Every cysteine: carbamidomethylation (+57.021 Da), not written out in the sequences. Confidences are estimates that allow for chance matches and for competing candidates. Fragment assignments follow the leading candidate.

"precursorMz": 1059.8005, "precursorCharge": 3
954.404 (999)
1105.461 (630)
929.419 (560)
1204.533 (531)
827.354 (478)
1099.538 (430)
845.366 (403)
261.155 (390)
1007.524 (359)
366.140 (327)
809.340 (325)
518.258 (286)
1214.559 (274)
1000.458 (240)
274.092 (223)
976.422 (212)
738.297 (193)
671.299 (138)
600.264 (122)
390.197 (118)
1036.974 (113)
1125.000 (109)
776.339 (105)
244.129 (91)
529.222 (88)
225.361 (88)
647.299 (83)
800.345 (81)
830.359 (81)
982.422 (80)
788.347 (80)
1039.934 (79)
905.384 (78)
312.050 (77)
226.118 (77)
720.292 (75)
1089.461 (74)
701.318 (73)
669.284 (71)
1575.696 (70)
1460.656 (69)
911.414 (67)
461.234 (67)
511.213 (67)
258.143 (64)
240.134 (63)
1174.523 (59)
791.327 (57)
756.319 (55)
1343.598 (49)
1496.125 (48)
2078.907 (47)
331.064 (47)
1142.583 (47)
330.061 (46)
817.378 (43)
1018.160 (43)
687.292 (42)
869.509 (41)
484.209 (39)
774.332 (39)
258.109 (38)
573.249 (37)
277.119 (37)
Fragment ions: {"y2 +NK": 261.155, "y3 +E": 390.197, "y4 +A": 461.234, "y5 +G": 518.258, "y6 +E": 647.299, "y7 +E": 776.339, "y8 +E": 905.384, "y9 +A": 976.422, "y10 +E": 1105.461, "y11 +V": 1204.533, "y14 +ENK": 1575.696, "y14++": 788.347, "y18++": 982.422, "y19++ +D": 1039.934, "y20++ +V": 1089.461, "y21++ +A": 1125.000, "y22++ +V": 1174.523, "b2 +KE": 258.143, "b5 +EGE": 573.249, "b6 +Q": 701.318, "b7 +E": 830.359, "b8 +V": 929.419, "b9 +A": 1000.458, "b10 +V": 1099.538, "b11 +D": 1214.559, "b12 +E": 1343.598, "b19++": 1036.974, "y2-NH3": 244.129, "b2-H2O": 240.134, "b8-H2O": 911.414, "int. EQ": 258.109}
Proposed peptide: KEEGEQEVAVDEGSDENKVEAEEEGAENK
Certainty: 99%
Not ruled out: n/a
Modified residues: none
Monoisotopic mass: 3176.3753 Da
Backbone bonds with an ion: 20 of 28
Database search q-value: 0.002
Protein match: High mobility group nucleosome-binding domain-containing protein 5 (Hmgn5, Q9JL35)
Location: 363-391
Observed mass: 3176.380 Da
Stretches of unproven order: K1-E2, E3-E5, G13-D15, E16-K18, N28-K29

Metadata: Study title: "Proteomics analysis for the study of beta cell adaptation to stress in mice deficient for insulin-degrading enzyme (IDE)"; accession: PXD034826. Origin (species): Mus musculus. Recorded for this sample: strain: NOD; material: pancreatic islets. The peptides come from proteins digested with trypsin. Instrument used: timsTOF. Multiply charged fragments may be listed at their singly charged m/z, since the data were charge-deconvoluted.